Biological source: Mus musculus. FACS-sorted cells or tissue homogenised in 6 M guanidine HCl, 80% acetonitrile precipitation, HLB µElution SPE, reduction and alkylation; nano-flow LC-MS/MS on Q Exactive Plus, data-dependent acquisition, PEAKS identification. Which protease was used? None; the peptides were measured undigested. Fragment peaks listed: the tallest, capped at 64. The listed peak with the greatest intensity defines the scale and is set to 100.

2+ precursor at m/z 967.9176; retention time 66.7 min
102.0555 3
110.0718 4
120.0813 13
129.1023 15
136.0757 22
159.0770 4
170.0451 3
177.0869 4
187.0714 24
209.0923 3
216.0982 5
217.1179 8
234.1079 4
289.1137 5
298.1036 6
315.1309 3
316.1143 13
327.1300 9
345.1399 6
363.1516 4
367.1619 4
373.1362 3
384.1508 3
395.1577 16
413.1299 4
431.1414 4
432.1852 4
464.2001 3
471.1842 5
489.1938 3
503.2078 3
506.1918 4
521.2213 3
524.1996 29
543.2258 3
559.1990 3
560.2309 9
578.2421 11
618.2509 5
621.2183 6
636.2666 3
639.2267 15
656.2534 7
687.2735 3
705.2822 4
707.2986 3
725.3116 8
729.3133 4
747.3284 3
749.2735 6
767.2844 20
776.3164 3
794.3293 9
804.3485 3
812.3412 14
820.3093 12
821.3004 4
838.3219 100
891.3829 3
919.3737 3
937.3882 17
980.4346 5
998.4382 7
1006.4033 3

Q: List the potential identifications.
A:
1. [Gln->pyro-Glu]-QPGEEDQAVSVSFGGTEGSA, 99%

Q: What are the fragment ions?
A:
177.0869	y2
234.1079	y3
363.1516	y4
464.2001	y5
521.2213	y6
578.2421	y7
725.3116	y8
812.3412	y9
998.4382	y11
209.0923	b2
395.1577	b4
524.1996	b5
639.2267	b6
767.2844	b7
838.3219	b8
937.3882	b9
159.0770	y2-H2O
216.0982	y3-H2O
345.1399	y4-H2O
503.2078	y6-H2O
560.2309	y7-H2O
707.2986	y8-H2O
794.3293	y9-H2O
980.4346	y11-H2O
506.1918	b5-H2O
621.2183	b6-H2O
749.2735	b7-H2O
820.3093	b8-H2O
821.3004	b8-NH3
919.3737	b9-H2O
1006.4033	b10-H2O
367.1619	a4
187.0714	int GE
298.1036	int GEE-H2O
315.1309	int DQA
316.1143	int GEE
373.1362	int EDQ
431.1414	int GEED
656.2534	int PGEEDQ
102.0555	immonium E
120.0813	immonium F

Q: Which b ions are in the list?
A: b2, b4, b5, b6, b7, b8 and b9.

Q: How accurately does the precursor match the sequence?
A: Theoretical m/z = 967.9161, thus error = +1.5 ppm.